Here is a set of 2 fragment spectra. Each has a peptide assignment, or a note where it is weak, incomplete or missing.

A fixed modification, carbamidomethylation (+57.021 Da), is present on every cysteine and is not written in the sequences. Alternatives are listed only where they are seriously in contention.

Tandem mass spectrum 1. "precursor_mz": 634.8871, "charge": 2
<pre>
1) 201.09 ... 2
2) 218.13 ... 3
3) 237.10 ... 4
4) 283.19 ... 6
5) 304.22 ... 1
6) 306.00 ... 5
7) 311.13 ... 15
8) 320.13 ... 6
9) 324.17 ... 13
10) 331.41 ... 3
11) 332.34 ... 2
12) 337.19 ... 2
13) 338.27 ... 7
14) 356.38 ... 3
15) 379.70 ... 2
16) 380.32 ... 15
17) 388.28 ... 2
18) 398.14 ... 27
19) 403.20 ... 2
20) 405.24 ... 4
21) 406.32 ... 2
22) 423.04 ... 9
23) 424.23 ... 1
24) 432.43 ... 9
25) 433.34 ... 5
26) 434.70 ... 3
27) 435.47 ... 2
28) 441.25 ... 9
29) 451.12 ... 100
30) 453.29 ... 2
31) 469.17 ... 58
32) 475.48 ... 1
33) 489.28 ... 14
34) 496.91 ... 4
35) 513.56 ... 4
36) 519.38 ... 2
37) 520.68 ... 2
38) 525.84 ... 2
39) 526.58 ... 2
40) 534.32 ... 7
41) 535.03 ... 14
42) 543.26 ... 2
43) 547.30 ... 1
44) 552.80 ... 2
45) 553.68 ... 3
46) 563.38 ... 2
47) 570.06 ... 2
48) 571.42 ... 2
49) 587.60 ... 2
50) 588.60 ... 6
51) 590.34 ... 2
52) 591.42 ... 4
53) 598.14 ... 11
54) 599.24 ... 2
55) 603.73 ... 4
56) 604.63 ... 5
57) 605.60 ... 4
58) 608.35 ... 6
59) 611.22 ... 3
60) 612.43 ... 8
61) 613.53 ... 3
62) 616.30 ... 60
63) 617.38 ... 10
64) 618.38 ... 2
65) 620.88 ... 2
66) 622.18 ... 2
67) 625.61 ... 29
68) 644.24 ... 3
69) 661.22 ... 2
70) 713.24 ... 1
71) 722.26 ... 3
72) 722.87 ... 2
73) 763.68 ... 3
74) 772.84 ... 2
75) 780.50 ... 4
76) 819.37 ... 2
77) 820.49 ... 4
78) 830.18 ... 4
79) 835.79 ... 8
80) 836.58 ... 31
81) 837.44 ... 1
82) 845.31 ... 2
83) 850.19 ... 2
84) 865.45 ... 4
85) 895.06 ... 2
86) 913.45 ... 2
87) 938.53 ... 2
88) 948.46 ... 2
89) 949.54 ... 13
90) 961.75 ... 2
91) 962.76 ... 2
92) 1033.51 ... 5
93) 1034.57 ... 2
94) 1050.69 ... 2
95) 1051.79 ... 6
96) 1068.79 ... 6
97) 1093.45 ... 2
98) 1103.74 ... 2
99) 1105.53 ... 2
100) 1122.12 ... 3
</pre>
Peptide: no reliable match

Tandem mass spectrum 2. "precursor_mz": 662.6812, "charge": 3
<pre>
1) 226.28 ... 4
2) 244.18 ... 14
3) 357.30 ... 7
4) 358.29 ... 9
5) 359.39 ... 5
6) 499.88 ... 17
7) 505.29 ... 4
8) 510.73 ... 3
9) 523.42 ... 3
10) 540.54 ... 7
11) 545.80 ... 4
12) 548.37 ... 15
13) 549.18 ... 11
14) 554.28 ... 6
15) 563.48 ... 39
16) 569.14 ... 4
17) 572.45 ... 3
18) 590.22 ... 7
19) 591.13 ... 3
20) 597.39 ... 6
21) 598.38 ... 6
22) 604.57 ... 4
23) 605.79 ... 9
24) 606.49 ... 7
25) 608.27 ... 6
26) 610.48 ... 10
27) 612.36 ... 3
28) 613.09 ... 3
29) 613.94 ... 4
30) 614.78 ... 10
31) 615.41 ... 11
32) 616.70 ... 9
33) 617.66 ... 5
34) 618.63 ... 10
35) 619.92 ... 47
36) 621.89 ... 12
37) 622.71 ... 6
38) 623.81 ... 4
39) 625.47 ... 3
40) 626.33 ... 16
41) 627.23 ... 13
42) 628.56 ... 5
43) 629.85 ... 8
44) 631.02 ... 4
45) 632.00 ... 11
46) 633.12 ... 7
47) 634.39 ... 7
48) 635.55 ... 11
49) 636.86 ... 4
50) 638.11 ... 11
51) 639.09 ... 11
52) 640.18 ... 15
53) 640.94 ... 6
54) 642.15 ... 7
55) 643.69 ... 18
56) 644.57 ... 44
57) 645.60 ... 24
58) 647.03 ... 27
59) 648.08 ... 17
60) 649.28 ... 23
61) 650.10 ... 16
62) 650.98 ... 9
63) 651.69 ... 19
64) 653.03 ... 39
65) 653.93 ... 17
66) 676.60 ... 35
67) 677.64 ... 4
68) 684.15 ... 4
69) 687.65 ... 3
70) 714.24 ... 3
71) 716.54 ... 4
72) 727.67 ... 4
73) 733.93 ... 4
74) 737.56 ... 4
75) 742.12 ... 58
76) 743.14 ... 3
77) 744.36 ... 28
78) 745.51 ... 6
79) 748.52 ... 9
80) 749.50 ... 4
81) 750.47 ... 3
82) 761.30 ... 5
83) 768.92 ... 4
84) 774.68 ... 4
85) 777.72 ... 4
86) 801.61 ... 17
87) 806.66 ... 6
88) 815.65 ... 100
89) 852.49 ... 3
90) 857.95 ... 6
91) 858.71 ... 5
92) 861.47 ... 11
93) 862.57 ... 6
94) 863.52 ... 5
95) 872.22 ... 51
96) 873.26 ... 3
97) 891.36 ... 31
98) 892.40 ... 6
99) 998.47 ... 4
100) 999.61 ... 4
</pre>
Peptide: RQNSEEFPHIIMFIPK (very high)
Calculated mass: 1985.0193 Da; Protein's organism: Saccharomyces cerevisiae
Interpreted peaks: y2 at 244.18, y3 at 357.30, y8++ at 499.88, y9++ at 548.37, b9++ at 563.48, b5 at 615.41, b10++ at 619.92, y10++ at 621.89, y5 at 635.55, b11++ at 676.60, b12++ at 742.12, b6 at 744.36, b6 isotope at 745.51, y6 at 748.52, y6 isotope at 749.50, b13++ at 815.65, y7 at 861.47, y7 isotope at 862.57, b14++ at 872.22, b7 at 891.36, b7 isotope at 892.40

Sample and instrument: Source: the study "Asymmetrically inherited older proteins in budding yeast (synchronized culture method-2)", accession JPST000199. The sample was sourced from Saccharomyces cerevisiae. The study seeks yeast proteins whose older copies are preferentially retained by mother cells at division, which may contribute to replicative aging. Virgin G1 cells were grown through one synchronized cycle while newly synthesized proteins were labelled with stable-isotope amino acids; mother and daughter cells were then separated and their proteomes analysed in three datasets, each fractionated. Virgin G1 cells cell-surface biotinylated, one synchronized cycle with stable-isotope amino acid labelling of new proteins; mothers and daughters separated; proteins fractionated (24 fractions) and analysed by LC-MS/MS on LTQ Orbitrap. Proteolysis was carried out with trypsin. The mass spectrometer was LTQ Orbitrap. Fragment tolerance: 0.5 m/z.